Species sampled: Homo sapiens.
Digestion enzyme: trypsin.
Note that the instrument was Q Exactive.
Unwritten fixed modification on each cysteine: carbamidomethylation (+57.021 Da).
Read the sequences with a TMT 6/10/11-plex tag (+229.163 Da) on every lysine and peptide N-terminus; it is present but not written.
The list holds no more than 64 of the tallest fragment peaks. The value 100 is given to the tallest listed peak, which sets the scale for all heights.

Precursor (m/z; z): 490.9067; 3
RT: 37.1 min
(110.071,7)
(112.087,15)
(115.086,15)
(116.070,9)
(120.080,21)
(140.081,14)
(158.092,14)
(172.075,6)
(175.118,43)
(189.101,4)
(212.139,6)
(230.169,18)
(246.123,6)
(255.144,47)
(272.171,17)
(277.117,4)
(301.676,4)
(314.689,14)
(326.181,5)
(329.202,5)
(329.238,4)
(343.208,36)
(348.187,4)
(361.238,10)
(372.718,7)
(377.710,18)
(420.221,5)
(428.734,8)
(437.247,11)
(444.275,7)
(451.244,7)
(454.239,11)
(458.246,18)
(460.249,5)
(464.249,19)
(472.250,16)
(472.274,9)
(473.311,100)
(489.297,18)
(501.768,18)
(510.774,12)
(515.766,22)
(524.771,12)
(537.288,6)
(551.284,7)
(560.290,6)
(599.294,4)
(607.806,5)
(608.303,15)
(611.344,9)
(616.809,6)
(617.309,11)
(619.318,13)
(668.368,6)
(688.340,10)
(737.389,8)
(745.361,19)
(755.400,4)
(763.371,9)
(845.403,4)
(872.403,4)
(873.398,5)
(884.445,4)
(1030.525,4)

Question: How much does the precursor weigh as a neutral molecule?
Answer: The value is 1469.698 Da, the product of (m/z − 1.00728) and 3.

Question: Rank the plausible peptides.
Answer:
1. NQRGS[Phospho]FEAPR	near certain

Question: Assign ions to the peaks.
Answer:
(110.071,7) unknown
(112.087,15) imm R-NH3
(115.086,15) unknown
(116.070,9) unknown
(120.080,21) imm F
(140.081,14) unknown
(158.092,14) y1-NH3
(172.075,6) unknown
(175.118,43) y1
(189.101,4) unknown
(212.139,6) unknown
(230.169,18) tag ion
(246.123,6) unknown
(255.144,47) y2-NH3
(272.171,17) y2
(277.117,4) FE internal
(301.676,4) unknown
(314.689,14) b3++
(326.181,5) y3-NH3
(329.202,5) unknown
(329.238,4) unknown
(343.208,36) y3
(348.187,4) unknown
(361.238,10) unknown
(372.718,7) unknown
(377.710,18) b5-H3PO4++
(420.221,5) unknown
(428.734,8) unknown
(437.247,11) unknown
(444.275,7) a2
(451.244,7) b6-H3PO4++
(454.239,11) y4-H2O
(458.246,18) precursor-H3PO4+++
(460.249,5) unknown
(464.249,19) unknown
(472.250,16) y4
(472.274,9) b2
(473.311,100) unknown
(489.297,18) unknown
(501.768,18) unknown
(510.774,12) unknown
(515.766,22) b7-H3PO4++
(524.771,12) unknown
(537.288,6) unknown
(551.284,7) b8-H3PO4++
(560.290,6) unknown
(599.294,4) unknown
(607.806,5) unknown
(608.303,15) unknown
(611.344,9) b3-NH3
(616.809,6) unknown
(617.309,11) unknown
(619.318,13) y5
(668.368,6) b4-NH3
(688.340,10) y6-H3PO4
(737.389,8) unknown
(745.361,19) y7-H3PO4
(755.400,4) unknown
(763.371,9) unknown
(845.403,4) unknown
(872.403,4) unknown
(873.398,5) unknown
(884.445,4) unknown
(1030.525,4) b7-H3PO4

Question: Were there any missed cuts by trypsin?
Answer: Missed sites: 1, after R3.

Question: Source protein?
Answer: LIM domain-containing protein ajuba (AJUBA, Q96IF1), residues 75 to 84.

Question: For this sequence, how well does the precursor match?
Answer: With a calculated m/z of 490.9066, the error comes to +0.2 ppm.